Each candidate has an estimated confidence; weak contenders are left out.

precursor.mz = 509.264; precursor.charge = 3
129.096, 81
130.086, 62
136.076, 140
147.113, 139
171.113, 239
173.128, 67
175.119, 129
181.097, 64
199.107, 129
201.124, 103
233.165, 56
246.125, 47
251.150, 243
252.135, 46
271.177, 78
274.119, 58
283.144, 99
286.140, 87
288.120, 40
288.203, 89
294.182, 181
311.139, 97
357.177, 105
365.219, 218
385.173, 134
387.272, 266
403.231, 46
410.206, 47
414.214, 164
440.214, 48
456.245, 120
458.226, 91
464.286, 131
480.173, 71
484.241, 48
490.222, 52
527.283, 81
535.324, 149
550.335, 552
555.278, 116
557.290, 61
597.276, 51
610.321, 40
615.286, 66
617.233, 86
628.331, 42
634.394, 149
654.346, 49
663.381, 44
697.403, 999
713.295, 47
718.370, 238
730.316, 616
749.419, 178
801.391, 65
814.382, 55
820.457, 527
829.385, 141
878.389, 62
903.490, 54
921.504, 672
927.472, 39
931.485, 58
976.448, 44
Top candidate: LHYSNDVFYVIR
Match probability: 0.75
Also possible: LHYSNDVFYVLR (prob. 0.20)
The sequence fits with Ile and with Leu.
Measured neutral mass: 1524.770 Da
Interpreted peaks, assuming the first: 136.076 is imm Y | 175.119 is y(1) | 251.150 is b(2) | 271.177 is y(2)-NH3 | 283.144 is FY-CO internal | 288.203 is y(2) | 311.139 is FY internal | 387.272 is y(3) | 410.206 is VFY internal | 414.214 is b(3) | 480.173 is YSND internal | 550.335 is y(4) | 597.276 is b(5)-H2O | 615.286 is b(5) | 697.403 is y(5) | 713.295 is b(6)-NH3 | 730.316 is b(6) | 801.391 is a(7) | 829.385 is b(7) | 976.448 is b(8)

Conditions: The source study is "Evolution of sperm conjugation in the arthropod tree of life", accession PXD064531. Protein cleavage by trypsin. Spectra from Orbitrap Fusion Lumos.